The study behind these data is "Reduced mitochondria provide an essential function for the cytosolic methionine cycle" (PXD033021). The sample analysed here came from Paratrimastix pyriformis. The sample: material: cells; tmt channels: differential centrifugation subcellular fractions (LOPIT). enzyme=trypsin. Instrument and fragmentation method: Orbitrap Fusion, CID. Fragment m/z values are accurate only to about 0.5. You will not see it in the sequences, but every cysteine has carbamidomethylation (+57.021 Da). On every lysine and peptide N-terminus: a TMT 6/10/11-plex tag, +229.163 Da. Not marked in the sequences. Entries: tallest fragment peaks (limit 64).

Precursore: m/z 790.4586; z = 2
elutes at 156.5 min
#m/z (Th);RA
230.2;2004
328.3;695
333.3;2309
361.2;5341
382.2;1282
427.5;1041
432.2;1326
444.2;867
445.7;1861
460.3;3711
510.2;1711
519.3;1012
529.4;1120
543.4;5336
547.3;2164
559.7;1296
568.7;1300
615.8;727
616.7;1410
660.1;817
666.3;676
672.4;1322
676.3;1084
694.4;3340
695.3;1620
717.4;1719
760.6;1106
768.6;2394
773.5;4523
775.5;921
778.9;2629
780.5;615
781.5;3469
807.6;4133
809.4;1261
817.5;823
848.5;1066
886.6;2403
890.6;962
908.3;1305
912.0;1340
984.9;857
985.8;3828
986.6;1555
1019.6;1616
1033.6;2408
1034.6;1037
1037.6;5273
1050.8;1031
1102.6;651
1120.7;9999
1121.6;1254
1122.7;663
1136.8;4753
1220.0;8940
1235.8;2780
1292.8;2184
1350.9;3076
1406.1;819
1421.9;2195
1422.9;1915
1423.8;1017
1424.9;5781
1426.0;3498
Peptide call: MVSFLTEVVGIR
P(correct): 99%
Other possibilities: none close
Theoretical neutral mass: 1578.9006 Da; Error: +1.3 ppm; Matched intensity: 61%; Precursor neutral mass: 1578.903 Da
Ion assignments:
543.4: y_5
672.4: y_6
773.5: y_7
886.6: y_8
1033.6: y_9
1120.7: y_10
1220.0: y_11
361.2: b_1
460.3: b_2
547.3: b_3
694.4: b_4
807.6: b_5
1037.6: b_7
1136.8: b_8
1235.8: b_9
1292.8: b_10
328.3: y_3-NH3
1102.6: y_10-H2O
529.4: b_3-H2O
890.6: b_6-H2O
1019.6: b_7-H2O
333.3: a_1
432.2: a_2
519.3: a_3
666.3: a_4
444.2: y_4 or y_8++
781.5: precursor-H2O++
695.3: b_4 13C
1034.6: y_9 13C
1121.6: y_10 13C